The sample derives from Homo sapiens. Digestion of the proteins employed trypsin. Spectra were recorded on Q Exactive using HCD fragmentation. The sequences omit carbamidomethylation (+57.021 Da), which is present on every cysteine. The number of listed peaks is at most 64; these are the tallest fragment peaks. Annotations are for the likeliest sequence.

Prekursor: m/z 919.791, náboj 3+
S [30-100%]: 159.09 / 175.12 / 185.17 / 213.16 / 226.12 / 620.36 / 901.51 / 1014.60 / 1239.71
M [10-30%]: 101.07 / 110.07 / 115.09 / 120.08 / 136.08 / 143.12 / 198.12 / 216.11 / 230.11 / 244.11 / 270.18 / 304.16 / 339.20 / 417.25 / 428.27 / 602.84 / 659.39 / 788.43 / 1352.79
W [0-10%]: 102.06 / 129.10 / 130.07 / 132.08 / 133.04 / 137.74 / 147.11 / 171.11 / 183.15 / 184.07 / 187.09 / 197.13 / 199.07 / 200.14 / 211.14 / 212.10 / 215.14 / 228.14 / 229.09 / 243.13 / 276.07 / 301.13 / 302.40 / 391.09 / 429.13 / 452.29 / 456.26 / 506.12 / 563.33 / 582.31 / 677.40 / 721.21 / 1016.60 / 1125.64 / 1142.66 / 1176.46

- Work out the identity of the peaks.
    175.12 y1 +R
  304.16 y2 +E
  417.25 y3 +L
  659.39 y4 +K[+114.0429]
  788.43 y5 +E
  901.51 y6 +L
  1014.60 y7 +I
  1142.66 y8 +Q
  1239.71 y9 +P
  620.36 y9(2+)
  1352.79 y10 +L
  213.16 b2 +VL
  270.18 b3 +G
  456.26 b4 +W
  1176.46 b11
  1125.64 y8-17
  582.31 b6-18
  185.17 a2
  428.27 a4
  143.12 int(LG-28)
  171.11 int(LG)
  183.15 int(LP-28)
  198.12 int(PQ-28)
  211.14 int(LP)
  212.10 int(TQ-18)
  215.14 int(LE-28)
  216.11 int(GW-28)
  226.12 int(PQ)
  230.11 int(TQ)
  243.13 int(LE)
  244.11 int(GW)
  276.07 int(CD)
  301.13 int(GWG)
  339.20 int(QLP)
  391.09 int(CDD)
  452.29 int(LPQI)
  506.12 int(CDDD)
  101.07 immonium Q
  102.06 immonium E
  133.04 immonium C(cam)
  159.09 immonium W

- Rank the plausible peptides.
  VLGWGSACDDDTQLPQILEK[+114.0429]LER
Certainty: near certain, 99%
Other candidates: none found

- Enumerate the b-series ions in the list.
  b2, b3, b4 and b11.

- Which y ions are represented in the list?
  y1, y2, y3, y4, y5, y6, y7, y8, y9 and y10.

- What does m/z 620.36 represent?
  At m/z 620.36: y9(2+), corresponding to the last 9 residues (PQILEKLER), charge 2+.